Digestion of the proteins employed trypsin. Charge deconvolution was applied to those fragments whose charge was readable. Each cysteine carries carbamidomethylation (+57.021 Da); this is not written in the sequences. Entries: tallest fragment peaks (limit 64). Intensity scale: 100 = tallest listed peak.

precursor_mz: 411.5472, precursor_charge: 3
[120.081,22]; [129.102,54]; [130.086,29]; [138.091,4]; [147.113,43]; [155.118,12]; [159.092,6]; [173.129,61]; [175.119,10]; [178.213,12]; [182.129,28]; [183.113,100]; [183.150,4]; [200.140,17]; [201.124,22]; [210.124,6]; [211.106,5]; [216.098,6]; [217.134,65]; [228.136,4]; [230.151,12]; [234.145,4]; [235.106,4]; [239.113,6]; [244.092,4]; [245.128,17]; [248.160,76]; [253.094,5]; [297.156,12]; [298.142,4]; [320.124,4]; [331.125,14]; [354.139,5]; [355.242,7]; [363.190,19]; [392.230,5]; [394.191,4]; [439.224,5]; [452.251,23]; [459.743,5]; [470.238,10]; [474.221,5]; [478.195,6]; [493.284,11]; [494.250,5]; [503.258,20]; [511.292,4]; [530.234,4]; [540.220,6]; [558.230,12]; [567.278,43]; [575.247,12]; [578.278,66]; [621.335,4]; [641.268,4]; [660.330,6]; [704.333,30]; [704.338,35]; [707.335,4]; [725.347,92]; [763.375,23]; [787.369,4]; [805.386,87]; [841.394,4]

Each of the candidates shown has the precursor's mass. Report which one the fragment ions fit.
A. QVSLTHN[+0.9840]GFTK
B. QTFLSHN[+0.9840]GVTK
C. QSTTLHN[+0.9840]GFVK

A

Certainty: 0.99
Ions assigned:
147.113	y1
248.160	y2
452.251	y4
567.278	y5
704.338	y6
805.386	y7
459.743	y8²⁺
503.258	y9²⁺
228.136	b2
129.102	y1-H2O
130.086	y1-NH3
230.151	y2-H2O
787.369	y7-H2O
394.191	y7-H2O²⁺
494.250	y9-H2O²⁺
210.124	b2-H2O
211.106	b2-NH3
297.156	b3-H2O
298.142	b3-NH3
511.292	b5-H2O
763.375	b7-H2O
200.140	a2
320.124	int N[+0.9840]GF
354.139	int THN[+0.9840]
120.081	imm(F)